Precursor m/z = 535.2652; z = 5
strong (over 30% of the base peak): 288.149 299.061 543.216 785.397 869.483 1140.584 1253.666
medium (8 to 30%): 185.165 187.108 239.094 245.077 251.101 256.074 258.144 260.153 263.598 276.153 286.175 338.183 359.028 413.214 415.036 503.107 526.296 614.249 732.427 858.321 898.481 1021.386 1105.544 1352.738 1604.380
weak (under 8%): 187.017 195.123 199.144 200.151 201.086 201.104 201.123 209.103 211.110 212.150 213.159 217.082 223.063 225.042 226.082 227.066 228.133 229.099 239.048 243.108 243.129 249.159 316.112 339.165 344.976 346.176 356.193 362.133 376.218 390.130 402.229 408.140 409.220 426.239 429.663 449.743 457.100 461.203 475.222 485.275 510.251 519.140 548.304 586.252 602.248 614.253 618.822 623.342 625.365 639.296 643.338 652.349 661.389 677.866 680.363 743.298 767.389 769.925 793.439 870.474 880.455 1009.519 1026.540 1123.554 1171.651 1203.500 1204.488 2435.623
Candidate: RMP(ox)C(cam)AE(-h2o)DYLSVVLNQLC(cam)VLHEK
Certainty: 30%
Not ruled out: RM(ox)PC(cam)AE(-h2o)DYLSVVLNQLC(cam)VLHEK (5%); anything else (65%)
Interpreted peaks for the first candidate: 543.216 [b4-H2O+]; 288.149 [b2+]; 1140.584 [y9+]; 1253.666 [y10+]; 785.397 [y6+]; 858.321 [b7+]; 260.153 [a2+]; 898.481 [y7+]; 413.214 [y3+]; 1352.738 [y11+]; 526.296 [y4+]; 1021.386 [b8+]; 276.153 [y2+]; 286.175 [int. SVV]; 187.108 [int. SV]; 185.165 [int. VL-CO]; 258.144 [y2-H2O+]; 356.193 [int. LNQ]; 625.365 [y5+]; 1026.540 [y8+]; 1009.519 [y8-NH3+]; 614.253 [b5-H2O+]; 243.108 [int. NQ]; 743.298 [b6+]; 201.123 [int. LS]; 1123.554 [y9-NH3+]; 1203.500 [b10-H2O+]; 227.066 [int. E(-h2o)D]; 213.159 [int. VL]; 228.133 [int. LN]; 769.925 [y13++]; 429.663 [b7++]; 199.144 [int. VV]; 449.743 [y7++]; 390.130 [int. E(-h2o)DY]; 767.389 [y6-H2O+]; 510.251 [int. C(cam)VLH]; 618.822 [y10-NH3++]; 201.104 [b3++]; 602.248 [b10-H2O++]

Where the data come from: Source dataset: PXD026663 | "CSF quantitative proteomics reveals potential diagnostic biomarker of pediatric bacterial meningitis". The sample derives from Homo sapiens. The sample: material: cerebrospinal fluid. Peptides were generated by digestion with trypsin. The peptides were measured on Q Exactive. The peak lists were processed by MaxQuant, which moves fragments of known charge to their 1+ m/z.